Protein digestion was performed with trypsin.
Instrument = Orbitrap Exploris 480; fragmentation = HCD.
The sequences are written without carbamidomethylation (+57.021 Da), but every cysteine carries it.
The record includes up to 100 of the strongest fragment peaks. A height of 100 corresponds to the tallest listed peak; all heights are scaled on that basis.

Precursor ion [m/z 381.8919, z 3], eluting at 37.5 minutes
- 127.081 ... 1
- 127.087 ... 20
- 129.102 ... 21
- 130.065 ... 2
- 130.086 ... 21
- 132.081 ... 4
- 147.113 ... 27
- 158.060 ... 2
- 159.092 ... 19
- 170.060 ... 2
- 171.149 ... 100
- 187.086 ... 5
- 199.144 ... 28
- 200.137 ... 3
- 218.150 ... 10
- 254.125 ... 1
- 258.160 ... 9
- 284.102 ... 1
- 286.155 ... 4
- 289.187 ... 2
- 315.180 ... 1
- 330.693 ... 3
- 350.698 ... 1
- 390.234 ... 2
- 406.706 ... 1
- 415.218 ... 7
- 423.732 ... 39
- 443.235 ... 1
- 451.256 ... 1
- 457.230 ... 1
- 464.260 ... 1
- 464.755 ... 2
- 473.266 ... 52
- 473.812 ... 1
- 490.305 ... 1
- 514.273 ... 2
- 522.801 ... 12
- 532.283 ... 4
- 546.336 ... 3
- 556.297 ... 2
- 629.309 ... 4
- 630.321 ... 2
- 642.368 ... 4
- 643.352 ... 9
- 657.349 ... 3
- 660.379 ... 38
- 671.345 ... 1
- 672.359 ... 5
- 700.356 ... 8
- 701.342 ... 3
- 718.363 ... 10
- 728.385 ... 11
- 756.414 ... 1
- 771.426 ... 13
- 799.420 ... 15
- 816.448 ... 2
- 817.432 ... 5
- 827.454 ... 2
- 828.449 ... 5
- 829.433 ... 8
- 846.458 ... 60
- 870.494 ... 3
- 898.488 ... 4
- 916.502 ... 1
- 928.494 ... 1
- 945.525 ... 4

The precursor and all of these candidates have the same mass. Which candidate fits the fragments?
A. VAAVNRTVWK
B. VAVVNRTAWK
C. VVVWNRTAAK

C
Tally of matched b and y ions: 2 for A, 2 for B and 13 for C.

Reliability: 99%
Identified fragments:
129.10	y1-H2O
130.09	y1-NH3
147.11	y1
159.09	Imm-W
171.15	a2
199.14	b2
200.14	y2-H2O
218.15	y2
258.16	int(VW-CO)
286.16	int(VW)
289.19	y3
330.69	y6^2
390.23	y4
415.22	y7-NH3^2
423.73	y7^2
443.24	int(NRTA)
457.23	int(WNR)
464.26	y8-H2O^2
464.76	y8-NH3^2
473.27	y8^2
522.80	y9^2
546.34	y5
556.30	int(VWNR)
642.37	y6-H2O
643.35	y6-NH3
660.38	y6
828.45	y7-H2O
829.43	y7-NH3
846.46	y7
928.49	y8-NH3
945.53	y8